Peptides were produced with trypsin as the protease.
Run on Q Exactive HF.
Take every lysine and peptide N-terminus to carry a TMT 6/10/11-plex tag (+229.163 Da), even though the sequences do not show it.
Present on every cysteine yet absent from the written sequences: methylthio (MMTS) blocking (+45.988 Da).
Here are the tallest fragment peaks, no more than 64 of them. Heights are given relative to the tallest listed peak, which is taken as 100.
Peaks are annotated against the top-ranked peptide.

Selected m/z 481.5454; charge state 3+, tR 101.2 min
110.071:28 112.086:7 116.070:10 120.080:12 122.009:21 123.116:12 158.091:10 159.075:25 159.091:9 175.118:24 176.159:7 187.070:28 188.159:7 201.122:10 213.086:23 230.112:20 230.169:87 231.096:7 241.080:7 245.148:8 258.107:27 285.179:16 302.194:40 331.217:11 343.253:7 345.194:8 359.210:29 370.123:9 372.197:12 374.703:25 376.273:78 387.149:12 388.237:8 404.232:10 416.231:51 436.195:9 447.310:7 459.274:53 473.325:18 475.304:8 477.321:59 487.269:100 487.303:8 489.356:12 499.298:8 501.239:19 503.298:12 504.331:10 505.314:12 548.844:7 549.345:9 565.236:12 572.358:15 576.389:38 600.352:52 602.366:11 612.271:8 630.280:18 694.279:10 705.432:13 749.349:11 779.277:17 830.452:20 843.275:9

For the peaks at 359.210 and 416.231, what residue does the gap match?
Here the gap is 57.021, a match for glycine (G) with its residue mass of 57.021.

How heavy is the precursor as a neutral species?
1441.614 Da, obtained as 3 × (m/z − 1.00728).

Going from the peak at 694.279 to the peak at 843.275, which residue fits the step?
gap=148.996; residue=cysteine (C) with methylthio (MMTS) blocking; residue mass=148.997

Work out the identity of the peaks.
487.27 = b3, 230.17 = tag ion, 459.27 = a3, 600.35 = b4, 416.23 = b2, 359.21 = b1, 175.12 = y1, 501.24 = y4-CH4SO, 630.28 = y5-CH4SO, 779.28 = y6-CH4SO, 572.36 = a4, 565.24 = y4, 372.20 = y3-CH4SO, 331.22 = a1, 749.35 = b5, 694.28 = y5, 158.09 = y1-NH3, 843.28 = y6, 436.20 = y3, 388.24 = a2, 112.09 = imm. R-NH3

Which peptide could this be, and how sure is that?
EGALCEENM(ox)R - 99%